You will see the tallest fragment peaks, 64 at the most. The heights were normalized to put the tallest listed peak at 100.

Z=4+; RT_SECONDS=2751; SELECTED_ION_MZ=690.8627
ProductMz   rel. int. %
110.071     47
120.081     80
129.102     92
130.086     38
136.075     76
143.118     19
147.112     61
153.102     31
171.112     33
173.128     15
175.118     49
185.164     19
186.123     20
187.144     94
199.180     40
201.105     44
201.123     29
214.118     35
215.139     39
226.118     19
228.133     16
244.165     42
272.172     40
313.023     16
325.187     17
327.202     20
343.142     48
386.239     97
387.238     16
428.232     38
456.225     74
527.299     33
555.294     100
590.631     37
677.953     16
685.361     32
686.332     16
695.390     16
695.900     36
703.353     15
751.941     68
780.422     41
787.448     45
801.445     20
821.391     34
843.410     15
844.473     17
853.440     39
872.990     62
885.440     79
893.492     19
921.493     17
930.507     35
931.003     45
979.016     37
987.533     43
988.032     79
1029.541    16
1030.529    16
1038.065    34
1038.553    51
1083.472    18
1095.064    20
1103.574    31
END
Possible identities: {"PMGGIVMTNDGNAILREIQVQHPAAK": "99%"}
Modifications: none | Formula: C118H198N36O36S2 | Calculated mass: 2759.4211 Da | Error: +0.2 ppm | Share of listed intensity explained: 58% | Bond coverage: 14 of 25 | Neutral mass: 2759.422 Da
Fragment ions: {"b6": 555.294, "y4": 386.239, "y1-H2O": 129.102, "y18++ iso1": 988.032, "b17++": 885.440, "b5": 456.225, "y13++": 751.941, "y16++": 872.990, "y1": 147.112, "b4": 343.142, "imm(H)": 110.071, "y14++": 787.448, "y17++ iso1": 931.003, "a2": 201.105, "y18++": 987.533, "a5": 428.232, "y1-NH3": 130.086, "y18-NH3++": 979.016, "y17++": 930.507, "y19++": 1038.065, "a6": 527.299, "internal GI": 171.112, "y20++": 1103.574, "y2-NH3": 201.123, "internal GGIV": 327.202, "y20-NH3++": 1095.064, "internal GI-CO": 143.118, "y15++": 844.473, "y17-H2O++": 921.493, "b7": 686.332, "y12++": 695.390, "y19-NH3++": 1029.541, "internal QV": 228.133}

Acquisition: Sample origin: Homo sapiens. Fragmentation = HCD.